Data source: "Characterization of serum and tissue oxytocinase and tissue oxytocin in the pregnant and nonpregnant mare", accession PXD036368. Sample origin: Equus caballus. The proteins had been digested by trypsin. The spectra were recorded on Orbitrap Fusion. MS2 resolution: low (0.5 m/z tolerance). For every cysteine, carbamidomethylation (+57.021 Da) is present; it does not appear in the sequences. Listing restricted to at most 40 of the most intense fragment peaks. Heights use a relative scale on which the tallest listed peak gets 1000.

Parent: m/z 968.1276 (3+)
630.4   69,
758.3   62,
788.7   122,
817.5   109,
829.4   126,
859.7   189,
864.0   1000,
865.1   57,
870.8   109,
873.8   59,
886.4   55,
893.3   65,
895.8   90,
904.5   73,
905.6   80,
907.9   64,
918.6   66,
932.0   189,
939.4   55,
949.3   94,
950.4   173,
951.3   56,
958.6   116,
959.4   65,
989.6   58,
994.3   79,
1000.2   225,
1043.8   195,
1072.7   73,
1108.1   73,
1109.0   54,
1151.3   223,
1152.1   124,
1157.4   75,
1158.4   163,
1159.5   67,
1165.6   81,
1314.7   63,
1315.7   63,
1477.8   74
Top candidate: AAAEFVVESPDVVYGPEAIEAQYEYR - probable, 90%
Modifications: none
Precursor mass error: -3.4 ppm
Intensity explained: 26%
Cleavages seen: 9 of 25
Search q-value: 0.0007
Protein: Inositol-3-phosphate synthase 1 (ISYNA1, H9H004)
Taxon: Equus caballus
Ion assignments:
630.4	y4+
758.3	y5+
829.4	y6+
958.6	y7+
1000.2	y17++
1043.8	y18++
1108.1	y19++
817.5	b8+
904.5	b9+
1314.7	b13+
1477.8	b14+
1315.7	b13+ isotope